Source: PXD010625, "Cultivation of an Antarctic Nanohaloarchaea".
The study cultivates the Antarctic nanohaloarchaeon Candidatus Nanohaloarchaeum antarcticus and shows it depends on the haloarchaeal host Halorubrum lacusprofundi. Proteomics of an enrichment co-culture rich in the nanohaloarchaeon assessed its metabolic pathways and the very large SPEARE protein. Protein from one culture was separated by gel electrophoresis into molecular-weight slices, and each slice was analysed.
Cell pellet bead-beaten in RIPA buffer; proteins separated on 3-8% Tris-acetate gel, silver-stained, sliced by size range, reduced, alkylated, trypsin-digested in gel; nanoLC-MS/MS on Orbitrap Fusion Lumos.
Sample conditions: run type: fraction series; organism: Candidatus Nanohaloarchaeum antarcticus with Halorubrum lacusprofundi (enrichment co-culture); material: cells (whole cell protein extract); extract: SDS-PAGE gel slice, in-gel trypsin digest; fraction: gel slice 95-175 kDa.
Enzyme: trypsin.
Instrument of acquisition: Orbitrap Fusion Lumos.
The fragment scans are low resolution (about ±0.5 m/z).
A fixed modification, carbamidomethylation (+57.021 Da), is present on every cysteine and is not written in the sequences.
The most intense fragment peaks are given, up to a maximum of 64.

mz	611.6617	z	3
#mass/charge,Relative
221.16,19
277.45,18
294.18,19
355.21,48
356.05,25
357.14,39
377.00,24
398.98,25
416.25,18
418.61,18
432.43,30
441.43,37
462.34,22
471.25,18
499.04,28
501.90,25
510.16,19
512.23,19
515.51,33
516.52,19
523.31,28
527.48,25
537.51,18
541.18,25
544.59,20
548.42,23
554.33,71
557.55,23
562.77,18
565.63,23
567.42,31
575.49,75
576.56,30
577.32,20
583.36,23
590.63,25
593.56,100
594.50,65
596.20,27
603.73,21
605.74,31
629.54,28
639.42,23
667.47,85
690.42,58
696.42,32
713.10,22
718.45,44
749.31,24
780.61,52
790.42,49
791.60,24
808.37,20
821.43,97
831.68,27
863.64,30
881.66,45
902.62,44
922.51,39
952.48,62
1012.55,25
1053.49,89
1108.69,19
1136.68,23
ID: RVVAQLLTMMDGLETR - near certain
Modifications: none; Chemical formula: C77H137N23O24S2; Monoisotopic mass: 1831.9648 Da; Precursor mass error: -0.8 ppm; Share of listed intensity explained: 41%; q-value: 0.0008
Peaks accounted for: b3 at 355.21, b8-H2O^2+ at 432.43, b8^2+ at 441.43, y9^2+ at 527.48, b5 at 554.33, y5 at 575.49, y5 M+1 at 576.56, parent-H2O^3+ at 605.74, b6 at 667.47, y6 at 690.42, b7 at 780.61, y7 at 821.43, b8-H2O at 863.64, b8 at 881.66, y8 at 952.48, b9 at 1012.55, y9 at 1053.49